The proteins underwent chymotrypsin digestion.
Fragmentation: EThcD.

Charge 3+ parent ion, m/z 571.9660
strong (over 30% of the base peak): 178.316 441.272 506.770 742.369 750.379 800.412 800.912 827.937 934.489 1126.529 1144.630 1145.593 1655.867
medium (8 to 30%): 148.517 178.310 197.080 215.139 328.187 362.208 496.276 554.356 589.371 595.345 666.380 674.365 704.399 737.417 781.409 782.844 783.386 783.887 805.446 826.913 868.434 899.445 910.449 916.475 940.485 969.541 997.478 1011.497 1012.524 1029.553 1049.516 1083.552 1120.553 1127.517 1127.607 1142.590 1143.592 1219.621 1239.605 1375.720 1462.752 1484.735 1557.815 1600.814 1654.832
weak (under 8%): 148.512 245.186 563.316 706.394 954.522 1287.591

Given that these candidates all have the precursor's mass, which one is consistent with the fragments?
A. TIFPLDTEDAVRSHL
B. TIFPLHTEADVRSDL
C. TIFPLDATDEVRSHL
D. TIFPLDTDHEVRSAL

The peptide is TIFPLDTEDAVRSHL (A).

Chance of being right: 99%
Identified fragments:
- b2, 215.139
- b3, 362.208
- z4, 496.276
- c5, 589.371
- z5, 595.345
- z6, 666.380
- c6, 704.399
- z13^2+, 742.369
- y13^2+, 750.379
- z7, 781.409
- b14-NH3^2+, 783.386
- b14-NH3^2+ isotope, 783.887
- c14^2+, 800.412
- c14^2+ isotope, 800.912
- c7, 805.446
- b8-H2O, 899.445
- z8, 910.449
- c8, 934.489
- z9, 1011.497
- c9, 1049.516
- c10, 1120.553
- z10, 1126.529
- c11, 1219.621
- z11, 1239.605
- c12, 1375.720
- c13, 1462.752
- z13+H, 1484.735